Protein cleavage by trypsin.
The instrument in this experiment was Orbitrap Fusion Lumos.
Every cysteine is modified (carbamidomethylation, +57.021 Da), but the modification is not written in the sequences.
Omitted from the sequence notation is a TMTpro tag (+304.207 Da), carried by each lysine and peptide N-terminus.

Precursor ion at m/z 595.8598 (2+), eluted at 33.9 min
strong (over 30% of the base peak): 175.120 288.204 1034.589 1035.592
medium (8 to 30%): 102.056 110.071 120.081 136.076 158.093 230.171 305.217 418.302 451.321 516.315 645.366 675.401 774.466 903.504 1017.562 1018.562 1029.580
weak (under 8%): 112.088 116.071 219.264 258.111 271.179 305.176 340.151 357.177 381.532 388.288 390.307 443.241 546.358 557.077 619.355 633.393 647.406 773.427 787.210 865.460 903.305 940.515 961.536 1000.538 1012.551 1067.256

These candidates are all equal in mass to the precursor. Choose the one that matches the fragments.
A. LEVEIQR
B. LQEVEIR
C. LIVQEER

Answer: B, LQEVEIR.

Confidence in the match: highly likely
Peak identities:
- imm. E, 102.06
- imm. R-17, 112.09
- y1-17, 158.09
- y1, 175.12
- y2-17, 271.18
- y2, 288.20
- intact tag, 305.22
- internal QEV, 357.18
- a1, 390.31
- b1, 418.30
- y4, 516.32
- b2, 546.36
- y5, 645.37
- a3, 647.41
- b3, 675.40
- y6, 773.43
- b4, 774.47
- b5, 903.50